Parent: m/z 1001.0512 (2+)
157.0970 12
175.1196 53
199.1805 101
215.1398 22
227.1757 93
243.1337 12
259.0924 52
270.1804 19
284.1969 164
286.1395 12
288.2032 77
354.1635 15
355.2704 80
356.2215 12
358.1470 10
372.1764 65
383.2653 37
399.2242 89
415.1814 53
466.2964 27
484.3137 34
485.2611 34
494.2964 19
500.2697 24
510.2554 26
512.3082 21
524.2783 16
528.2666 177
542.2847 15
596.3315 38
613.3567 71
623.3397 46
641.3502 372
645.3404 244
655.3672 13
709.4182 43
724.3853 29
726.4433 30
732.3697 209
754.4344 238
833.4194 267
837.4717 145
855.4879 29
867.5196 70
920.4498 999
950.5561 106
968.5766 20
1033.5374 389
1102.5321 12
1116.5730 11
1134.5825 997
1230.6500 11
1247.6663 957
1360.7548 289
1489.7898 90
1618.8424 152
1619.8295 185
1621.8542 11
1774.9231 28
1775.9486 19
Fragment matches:
y8 920.4498
y10 1134.5825
y11 1247.6663
y9 1033.5374
b6 641.3502
y12 1360.7548
y7 833.4194
y5 645.3404
b7 754.4344
y6 732.3697
b3 284.1969
y14 1618.8424
b9-H2O 950.5561
a2 199.1805
b2 227.1757
y13 1489.7898
internal LGVE 399.2242
a4 355.2704
y2 288.2032
a6 613.3567
b8 867.5196
internal EEI 372.1764
y1 175.1196
internal GVEE 415.1814
internal EE 259.0924
b6-H2O 623.3397
b4 383.2653
internal EEII 485.2611
a5 484.3137
a7 726.4433
y16 1774.9231
internal IT 215.1398
b5 512.3082
internal LGV 270.1804
b5-H2O 494.2964
internal EEI-H2O 354.1635
internal GVE 286.1395
internal GV 157.0970
internal EI 243.1337
y10-H2O 1116.5730
y11-NH3 1230.6500
Candidate: ILGVEEIITLSTSPMELR (near certain, 99%)
Calculated mass: 2000.0864 Da; Mass error: +0.7 ppm; Bonds covered: 14 of 17; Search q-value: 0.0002; Organism: Helicobacter pylori

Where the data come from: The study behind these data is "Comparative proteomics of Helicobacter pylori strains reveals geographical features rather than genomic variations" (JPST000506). Recorded for this sample: organism: Helicobacter pylori. For digestion, trypsin was used.